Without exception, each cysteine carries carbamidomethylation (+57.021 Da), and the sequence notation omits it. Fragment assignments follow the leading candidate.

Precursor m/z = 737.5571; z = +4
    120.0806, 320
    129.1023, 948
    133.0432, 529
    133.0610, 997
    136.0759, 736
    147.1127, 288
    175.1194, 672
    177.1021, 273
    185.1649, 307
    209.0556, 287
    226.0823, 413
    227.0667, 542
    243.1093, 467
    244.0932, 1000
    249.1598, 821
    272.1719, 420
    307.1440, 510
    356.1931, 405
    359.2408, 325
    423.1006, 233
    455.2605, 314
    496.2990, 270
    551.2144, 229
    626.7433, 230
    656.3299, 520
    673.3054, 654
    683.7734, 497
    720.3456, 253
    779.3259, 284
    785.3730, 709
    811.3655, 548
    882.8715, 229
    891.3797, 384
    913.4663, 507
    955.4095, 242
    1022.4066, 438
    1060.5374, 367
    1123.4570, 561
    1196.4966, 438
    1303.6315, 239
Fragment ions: 175.12 y1 +R, 359.24 y3 +AI, 496.30 y4 +H, 656.33 y5 +C, 785.37 y6 +E, 913.47 y7 +K, 1060.54 y8 +F, 1303.63 y10 +NE, 811.37 y13 2+ +GTC, 891.38 y14 2+ +C, 955.41 y15 2+ +Q, 244.09 b2 +DQ, 882.87 y14-NH3 2+, 226.08 b2-H2O, 227.07 b2-NH3, 120.08 immonium F, 133.04 immonium C(cam)
Candidate: DQECDKFNQCGTCNEFKECHAIR picked at isotope +1, 90%
Chemical formula: C118H180N38O43S4
Calculated monoisotopic mass: 2945.1949 Da
Matched intensity: 42%
Protein match: Cathepsin Z (CTSZ, Q9UBR2)
Protein positions: 161-183
Organism: Homo sapiens
Observed mass: 2946.199 Da (M+1 peak)
Residues whose order the peaks leave open: D1-Q2, E3-N8, G11-C13, N14-E15, A21-I22

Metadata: Source organism: Homo sapiens. Digestion protease: trypsin. Frag. method: HCD.